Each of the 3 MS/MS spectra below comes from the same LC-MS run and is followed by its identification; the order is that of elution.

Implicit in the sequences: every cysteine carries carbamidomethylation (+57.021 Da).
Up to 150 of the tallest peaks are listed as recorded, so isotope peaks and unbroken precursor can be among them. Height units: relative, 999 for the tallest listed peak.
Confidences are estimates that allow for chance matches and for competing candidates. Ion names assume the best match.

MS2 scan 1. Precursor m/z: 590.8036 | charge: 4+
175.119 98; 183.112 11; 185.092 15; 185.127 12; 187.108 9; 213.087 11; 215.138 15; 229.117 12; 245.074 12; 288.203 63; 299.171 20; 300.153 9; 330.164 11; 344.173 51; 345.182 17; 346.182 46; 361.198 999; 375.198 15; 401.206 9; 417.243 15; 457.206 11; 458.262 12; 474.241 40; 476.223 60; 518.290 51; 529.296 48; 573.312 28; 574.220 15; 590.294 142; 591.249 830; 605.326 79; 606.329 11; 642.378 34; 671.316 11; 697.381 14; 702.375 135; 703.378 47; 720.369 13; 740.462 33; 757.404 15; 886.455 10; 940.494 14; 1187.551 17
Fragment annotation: y1 = 175.119 | y2 = 288.203 | y3 = 417.243 | y4 = 518.290 | y5 = 605.326 | y6 = 702.375 | b3 = 345.182 | b4 = 458.262 | b5 = 529.296 | b6 = 642.378 | b7 = 757.404 | b8 = 886.455 | b10 = 1187.551 | int. DLA = 300.153 | int. TDL = 330.164 | y5 M+1 = 606.329 | y6 M+1 = 703.378
Best hit: KTDLALDEWDKEITPSTELR, probability 99%
Chemical formula: C103H166N26O37
Calculated mass: 2359.1907 Da
Intensity explained: 22%
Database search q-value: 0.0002

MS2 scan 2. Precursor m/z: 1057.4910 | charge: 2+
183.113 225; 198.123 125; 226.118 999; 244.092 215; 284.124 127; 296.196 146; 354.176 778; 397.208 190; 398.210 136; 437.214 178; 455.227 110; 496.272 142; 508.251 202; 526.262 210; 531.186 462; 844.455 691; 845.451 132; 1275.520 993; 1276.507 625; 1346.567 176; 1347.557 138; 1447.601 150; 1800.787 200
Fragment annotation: y4 = 531.186 | y10 = 1275.520 | y11 = 1346.567 | y12 = 1447.601 | y15 = 1800.787 | b2-H2O = 183.113 | b3-H2O = 296.196 | int. PQQ = 354.176 | int. PQQT = 455.227 | int. PQQTA = 526.262
Best hit: VTLPQQTAPELEEFHEDM, probability 90%
Chemical formula: C92H140N22O33S
Calculated mass: 2112.9674 Da
Intensity explained: 47%
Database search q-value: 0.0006

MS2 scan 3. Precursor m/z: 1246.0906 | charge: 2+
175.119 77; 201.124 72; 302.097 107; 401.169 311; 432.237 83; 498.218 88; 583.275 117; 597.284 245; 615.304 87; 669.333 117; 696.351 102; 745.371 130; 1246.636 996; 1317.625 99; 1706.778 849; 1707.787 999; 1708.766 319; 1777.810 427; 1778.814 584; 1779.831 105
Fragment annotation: y1 = 175.119 | y3 = 432.237 | y6 = 745.371 | y11 = 1317.625 | y14 = 1706.778 | y15 = 1777.810 | b4 = 401.169 | b6 = 615.304 | b6-H2O = 597.284 | b7-H2O = 696.351 | int. TV = 201.124 | int. ADD = 302.097 | y14 M+1 = 1707.787 | y15 M+1 = 1778.814 | y15 M+2 = 1779.831
Best hit: VADDITVAPEYLEESNNQAWAR, probability 90%
Chemical formula: C108H163N29O39
Calculated mass: 2490.1663 Da
Intensity explained: 72%
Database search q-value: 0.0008

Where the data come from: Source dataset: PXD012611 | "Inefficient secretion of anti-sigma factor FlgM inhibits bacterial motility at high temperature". The analysed material came from Escherichia coli. Experimental condition: run type: fraction series; material: cells; pool: peptides of all growth temperatures (37°C and 42°C); extract: high pH reversed-phase peptide fraction. Proteins were subjected to digestion with trypsin. The instrument used was Q Exactive.